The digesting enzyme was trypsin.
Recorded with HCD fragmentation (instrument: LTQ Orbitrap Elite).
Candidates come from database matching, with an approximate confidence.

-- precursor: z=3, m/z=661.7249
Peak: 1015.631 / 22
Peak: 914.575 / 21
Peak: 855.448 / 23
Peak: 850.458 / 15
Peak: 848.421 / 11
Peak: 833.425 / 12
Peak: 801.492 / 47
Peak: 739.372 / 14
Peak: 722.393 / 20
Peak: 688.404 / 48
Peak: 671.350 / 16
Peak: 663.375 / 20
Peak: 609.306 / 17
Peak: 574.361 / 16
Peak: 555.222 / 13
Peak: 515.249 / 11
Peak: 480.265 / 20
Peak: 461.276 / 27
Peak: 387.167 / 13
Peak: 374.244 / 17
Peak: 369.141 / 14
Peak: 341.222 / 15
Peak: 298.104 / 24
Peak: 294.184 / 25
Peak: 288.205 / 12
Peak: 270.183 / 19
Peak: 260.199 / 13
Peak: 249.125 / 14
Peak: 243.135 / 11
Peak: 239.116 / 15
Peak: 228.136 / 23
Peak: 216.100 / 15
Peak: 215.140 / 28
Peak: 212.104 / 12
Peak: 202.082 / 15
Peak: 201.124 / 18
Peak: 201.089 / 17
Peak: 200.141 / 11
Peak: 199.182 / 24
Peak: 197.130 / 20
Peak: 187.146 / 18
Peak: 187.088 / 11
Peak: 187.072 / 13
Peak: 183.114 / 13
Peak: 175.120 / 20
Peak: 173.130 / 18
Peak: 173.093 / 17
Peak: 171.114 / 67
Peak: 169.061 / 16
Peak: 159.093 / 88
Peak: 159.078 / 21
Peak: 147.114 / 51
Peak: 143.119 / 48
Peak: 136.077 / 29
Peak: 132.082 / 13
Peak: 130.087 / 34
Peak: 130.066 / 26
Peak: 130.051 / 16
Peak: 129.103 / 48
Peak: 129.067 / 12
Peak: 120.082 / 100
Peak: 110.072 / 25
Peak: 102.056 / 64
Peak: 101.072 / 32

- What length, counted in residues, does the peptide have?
  It contains 19 residues.

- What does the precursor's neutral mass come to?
  Take the m/z, subtract 1.00728, multiply what remains by 3, and you get 1982.153 Da.

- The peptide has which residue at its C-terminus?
  Lysine, written K.

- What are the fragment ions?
  129.103 y(1)-H2O
130.087 y(1)-NH3
143.119 a(2)
147.114 y(1)
171.114 b(2)
260.199 y(2)
270.183 b(3)
341.222 b(4)
374.244 y(3)
461.276 y(4)
574.361 y(5)
671.350 b(7)
688.404 y(6)
801.492 y(7)
914.575 y(8)
1015.631 y(9)

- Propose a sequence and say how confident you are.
  VAVATNDLALTLINLSNLK
Match confidence: 99%